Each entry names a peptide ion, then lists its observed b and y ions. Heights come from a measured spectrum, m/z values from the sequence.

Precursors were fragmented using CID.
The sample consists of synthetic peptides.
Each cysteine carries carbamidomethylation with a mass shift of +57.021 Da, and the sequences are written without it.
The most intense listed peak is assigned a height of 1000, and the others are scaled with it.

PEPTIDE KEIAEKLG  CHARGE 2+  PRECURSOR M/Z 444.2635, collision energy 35
m=189.123 h=300 <y2>
m=221.637 h=110 <b4^2+>
m=258.145 h=150 <b2>
m=259.153 h=30 <y5^2+>
m=315.695 h=30 <y6^2+>
m=317.218 h=90 <y3>
m=350.205 h=30 <b6^2+>
m=371.229 h=280 <b3>
m=380.216 h=30 <y7^2+>
m=406.747 h=1000 <b7^2+>
m=517.298 h=320 <y5>
m=571.309 h=280 <b5>
m=630.382 h=550 <y6>
m=699.404 h=540 <b6>
m=759.425 h=820 <y7>

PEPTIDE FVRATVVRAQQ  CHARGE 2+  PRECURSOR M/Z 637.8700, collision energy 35
m=247.144 h=54 <b2>
m=275.135 h=18 <y2>
m=387.237 h=36 <b7^2+>
m=403.245 h=179 <b3>
m=436.751 h=36 <y8^2+>
m=465.288 h=322 <b8^2+>
m=474.282 h=71 <b4>
m=500.806 h=214 <b9^2+>
m=502.273 h=125 <y4>
m=514.802 h=125 <y9^2+>
m=564.336 h=1000 <y10^2+>
m=575.330 h=54 <b5>
m=601.342 h=214 <y5>
m=674.398 h=143 <b6>
m=700.410 h=125 <y6>
m=773.467 h=268 <b7>
m=801.458 h=375 <y7>
m=872.495 h=571 <y8>
m=929.568 h=18 <b8>
m=1000.605 h=54 <b9>
m=1028.596 h=71 <y9>
m=1127.664 h=161 <y10>
m=1128.664 h=143 <b10>

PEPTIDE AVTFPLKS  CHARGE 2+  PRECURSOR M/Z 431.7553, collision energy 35
m=171.113 h=280 <b2>
m=234.145 h=110 <y2>
m=272.160 h=110 <b3>
m=296.179 h=20 <y5^2+>
m=347.229 h=210 <y3>
m=379.234 h=110 <b7^2+>
m=396.237 h=30 <y7^2+>
m=419.229 h=100 <b4>
m=444.282 h=270 <y4>
m=516.282 h=10 <b5>
m=591.350 h=170 <y5>
m=629.366 h=90 <b6>
m=692.398 h=1000 <y6>
m=757.461 h=130 <b7>

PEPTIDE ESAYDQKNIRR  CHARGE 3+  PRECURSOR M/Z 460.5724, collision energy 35
m=175.119 h=60 <y1>
m=217.082 h=30 <b2>
m=279.677 h=60 <y4^2+>
m=288.119 h=20 <b3>
m=343.725 h=60 <y5^2+>
m=407.754 h=1000 <y6^2+>
m=444.304 h=20 <y3>
m=465.267 h=220 <y7^2+>
m=546.799 h=410 <y8^2+>
m=566.209 h=20 <b5>
m=582.318 h=650 <y9^2+>
m=603.299 h=50 <b10^2+>
m=625.834 h=120 <y10^2+>

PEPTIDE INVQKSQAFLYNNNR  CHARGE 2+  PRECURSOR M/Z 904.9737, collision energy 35
m=327.203 h=60 <b3>
m=403.205 h=30 <y3>
m=455.261 h=60 <b4>
m=517.248 h=180 <y4>
m=583.356 h=40 <b5>
m=670.388 h=70 <b6>
m=677.847 h=120 <y11^2+>
m=680.311 h=410 <y5>
m=741.876 h=120 <y12^2+>
m=791.410 h=190 <y13^2+>
m=793.395 h=350 <y6>
m=798.447 h=70 <b7>
m=848.432 h=120 <y14^2+>
m=869.484 h=130 <b8>
m=940.464 h=410 <y7>
m=1011.501 h=390 <y8>
m=1016.552 h=100 <b9>
m=1129.636 h=140 <b10>
m=1139.559 h=320 <y9>
m=1226.591 h=1000 <y10>
m=1292.700 h=110 <b11>
m=1354.686 h=310 <y11>
m=1406.743 h=30 <b12>
m=1482.745 h=80 <y12>
m=1520.786 h=10 <b13>
m=1581.813 h=20 <y13>
m=1634.828 h=20 <b14>

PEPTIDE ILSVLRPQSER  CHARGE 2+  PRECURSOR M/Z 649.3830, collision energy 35
m=227.175 h=250 <b2>
m=304.162 h=75 <y2>
m=308.656 h=25 <y5^2+>
m=314.207 h=100 <b3>
m=386.707 h=125 <y6^2+>
m=390.261 h=150 <b7^2+>
m=391.194 h=225 <y3>
m=413.276 h=75 <b4>
m=443.249 h=75 <y7^2+>
m=454.290 h=25 <b8^2+>
m=492.783 h=100 <y8^2+>
m=497.806 h=75 <b9^2+>
m=519.252 h=200 <y4>
m=526.360 h=75 <b5>
m=536.299 h=250 <y9^2+>
m=562.327 h=75 <b10^2+>
m=592.841 h=350 <y10^2+>
m=616.305 h=1000 <y5>
m=682.461 h=425 <b6>
m=772.406 h=200 <y6>
m=779.514 h=125 <b7>
m=907.572 h=150 <b8>
m=984.559 h=25 <y8>
m=994.604 h=125 <b9>
m=1071.591 h=125 <y9>
m=1123.647 h=825 <b10>

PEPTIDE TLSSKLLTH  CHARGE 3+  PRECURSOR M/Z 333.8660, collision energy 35
m=156.077 h=40 <y1>
m=215.139 h=120 <b2>
m=242.150 h=20 <y4^2+>
m=306.197 h=10 <y5^2+>
m=315.695 h=80 <b6^2+>
m=370.208 h=20 <y3>
m=393.229 h=1000 <y7^2+>
m=449.771 h=60 <y8^2+>

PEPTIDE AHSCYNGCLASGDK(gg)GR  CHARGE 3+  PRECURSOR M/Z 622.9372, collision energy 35
m=209.103 h=100 <b2>
m=228.587 h=10 <b4^2+>
m=232.140 h=60 <y2>
m=237.643 h=10 <y3^2+>
m=295.156 h=30 <y4^2+>
m=296.135 h=40 <b3>
m=310.118 h=30 <b5^2+>
m=323.667 h=50 <y5^2+>
m=367.140 h=160 <b6^2+>
m=395.650 h=150 <b7^2+>
m=402.702 h=160 <y7^2+>
m=456.166 h=50 <b4>
m=459.244 h=100 <y8^2+>
m=474.278 h=230 <y3>
m=475.666 h=150 <b8^2+>
m=532.208 h=170 <b9^2+>
m=539.259 h=70 <y9^2+>
m=567.726 h=240 <b10^2+>
m=589.305 h=230 <y4>
m=611.242 h=1000 <b11^2+>
m=639.753 h=30 <b12^2+>
m=646.327 h=560 <y5>
m=697.267 h=80 <b13^2+>
m=706.323 h=50 <y12^2+>
m=733.359 h=950 <y6>
m=786.338 h=140 <y13^2+>
m=790.294 h=90 <b7>
m=804.396 h=540 <y7>
m=818.336 h=70 <b14^2+>
m=829.854 h=410 <y14^2+>
m=846.846 h=30 <b15^2+>
m=898.384 h=10 <y15^2+>
m=917.480 h=100 <y8>
m=950.324 h=180 <b8>
m=1063.408 h=110 <b9>
m=1077.511 h=10 <y9>
m=1134.532 h=70 <y10>

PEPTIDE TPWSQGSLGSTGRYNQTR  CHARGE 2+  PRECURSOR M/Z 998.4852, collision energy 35
m=385.187 h=95 <b3>
m=404.225 h=95 <y3>
m=472.219 h=95 <b4>
m=518.268 h=48 <y4>
m=541.771 h=48 <y9^2+>
m=570.281 h=95 <y10^2+>
m=600.278 h=143 <b5>
m=626.823 h=95 <y11^2+>
m=670.339 h=95 <y12^2+>
m=681.331 h=524 <y5>
m=698.850 h=333 <y13^2+>
m=739.855 h=190 <b14^2+>
m=762.879 h=95 <y14^2+>
m=796.876 h=190 <b15^2+>
m=806.395 h=1000 <y15^2+>
m=837.433 h=95 <y6>
m=860.906 h=381 <b16^2+>
m=894.454 h=190 <y7>
m=899.435 h=810 <y16^2+>
m=911.429 h=190 <b17^2+>
m=914.437 h=95 <b9>
m=947.961 h=714 <y17^2+>
m=1139.555 h=95 <y10>
m=1252.639 h=95 <y11>
m=1315.639 h=238 <b13>
m=1339.671 h=143 <y12>
m=1478.702 h=190 <b14>
m=1592.745 h=190 <b15>
m=1821.851 h=238 <b17>

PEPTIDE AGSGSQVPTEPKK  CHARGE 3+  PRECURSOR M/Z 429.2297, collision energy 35
m=129.066 h=38 <b2>
m=350.205 h=500 <y6^2+>
m=372.261 h=38 <y3>
m=399.740 h=269 <y7^2+>
m=463.769 h=77 <y8^2+>
m=488.210 h=38 <b6>
m=507.285 h=154 <y9^2+>
m=535.796 h=269 <y10^2+>
m=570.288 h=154 <b12^2+>
m=579.312 h=1000 <y11^2+>
m=602.351 h=38 <y5>
m=607.822 h=385 <y12^2+>
m=699.404 h=308 <y6>

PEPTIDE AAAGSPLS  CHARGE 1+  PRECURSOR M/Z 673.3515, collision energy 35
m=219.134 h=10 <y2>
m=316.187 h=1000 <y3>
m=358.172 h=190 <b5>
m=403.219 h=90 <y4>
m=455.225 h=50 <b6>
m=460.240 h=90 <y5>
m=531.277 h=360 <y6>
m=568.309 h=640 <b7>
m=602.314 h=30 <y7>